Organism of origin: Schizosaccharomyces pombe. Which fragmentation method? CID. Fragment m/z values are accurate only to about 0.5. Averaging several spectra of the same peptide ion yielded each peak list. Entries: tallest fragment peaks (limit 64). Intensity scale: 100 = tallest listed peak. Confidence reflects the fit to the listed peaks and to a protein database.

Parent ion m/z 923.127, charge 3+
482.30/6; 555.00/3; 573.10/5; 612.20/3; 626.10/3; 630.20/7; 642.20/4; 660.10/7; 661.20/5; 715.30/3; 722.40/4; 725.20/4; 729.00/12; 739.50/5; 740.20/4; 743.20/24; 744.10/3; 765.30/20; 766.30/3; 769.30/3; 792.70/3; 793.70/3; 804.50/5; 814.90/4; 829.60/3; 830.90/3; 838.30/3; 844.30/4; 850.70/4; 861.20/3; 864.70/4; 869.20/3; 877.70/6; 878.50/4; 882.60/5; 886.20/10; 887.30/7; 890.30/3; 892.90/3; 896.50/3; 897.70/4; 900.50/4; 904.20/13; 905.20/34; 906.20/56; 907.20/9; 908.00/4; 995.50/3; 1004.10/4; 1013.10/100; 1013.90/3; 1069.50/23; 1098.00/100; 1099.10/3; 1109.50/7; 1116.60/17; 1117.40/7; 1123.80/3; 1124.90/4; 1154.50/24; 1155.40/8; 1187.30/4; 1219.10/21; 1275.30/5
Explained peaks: [(1013.10, "y18++"), (1098.00, "y20++"), (906.20, "b8"), (1154.50, "y21++"), (743.20, "b7"), (1069.50, "y19++"), (1219.10, "y22++"), (765.30, "y7"), (904.20, "y24+++"), (907.20, "b8 M+1"), (630.20, "b6"), (1109.50, "y10"), (482.30, "y4"), (573.10, "b5"), (769.30, "y14++"), (612.20, "b6-H2O"), (744.10, "b7 M+1"), (995.50, "y9"), (766.30, "y7 M+1")]
Best hit: GC[+57.0215]IELGLYPNINNTVNMVPADHVAR
Reliability: 0.99
Other candidates: none
Modifications: carbamidomethylation on C2; Formula: C119H191N35O37S2; Monoisotopic mass: 2766.3582 Da; Explained intensity: 64%; Bond coverage: 12 of 24; Source protein: L-2-aminoadipate reductase (lys1, P40976); Taxon: Schizosaccharomyces pombe